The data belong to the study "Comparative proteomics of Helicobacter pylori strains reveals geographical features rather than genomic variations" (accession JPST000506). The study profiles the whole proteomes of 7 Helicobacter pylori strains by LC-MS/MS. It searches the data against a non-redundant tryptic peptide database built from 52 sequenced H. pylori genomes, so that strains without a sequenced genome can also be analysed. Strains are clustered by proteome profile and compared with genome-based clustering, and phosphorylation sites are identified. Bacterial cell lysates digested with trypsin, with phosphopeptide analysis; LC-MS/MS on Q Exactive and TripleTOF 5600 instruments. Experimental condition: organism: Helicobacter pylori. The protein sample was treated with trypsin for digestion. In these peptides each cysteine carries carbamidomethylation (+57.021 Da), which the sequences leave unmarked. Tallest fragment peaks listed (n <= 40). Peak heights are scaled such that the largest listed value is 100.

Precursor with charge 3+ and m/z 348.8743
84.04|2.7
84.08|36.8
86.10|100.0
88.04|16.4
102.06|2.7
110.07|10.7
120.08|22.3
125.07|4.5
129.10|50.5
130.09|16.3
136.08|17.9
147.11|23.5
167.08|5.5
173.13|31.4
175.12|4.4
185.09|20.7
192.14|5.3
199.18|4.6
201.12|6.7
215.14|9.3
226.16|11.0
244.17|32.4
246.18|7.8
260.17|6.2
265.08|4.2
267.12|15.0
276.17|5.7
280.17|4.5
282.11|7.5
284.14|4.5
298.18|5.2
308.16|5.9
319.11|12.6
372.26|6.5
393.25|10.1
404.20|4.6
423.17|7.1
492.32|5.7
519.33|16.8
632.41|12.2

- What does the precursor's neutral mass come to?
  Using (m/z − 1.00728) × 3, the mass is 1043.601 Da.

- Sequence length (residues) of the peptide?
  It contains 9 residues.

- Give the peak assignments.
  147.11 = y(1) +K; 244.17 = y(2) +P; 372.26 = y(3) +K; 519.33 = y(4) +F; 260.17 = y(4)++; 632.41 = y(5) +I; 129.10 = y(1)-H2O; 130.09 = y(1)-NH3; 226.16 = y(2)-H2O; 282.11 = b(3)-H2O; 88.04 = a(1); 185.09 = a(2); 173.13 = int. SI-CO; 201.12 = int. SI; 276.17 = int. FK; 280.17 = int. PSI-H2O; 298.18 = int. PSI; 84.08 = imm(K-NH3); 86.10 = imm(L/I); 120.08 = imm(F)

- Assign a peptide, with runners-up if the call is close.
  1) DPSIIFKPK 0.99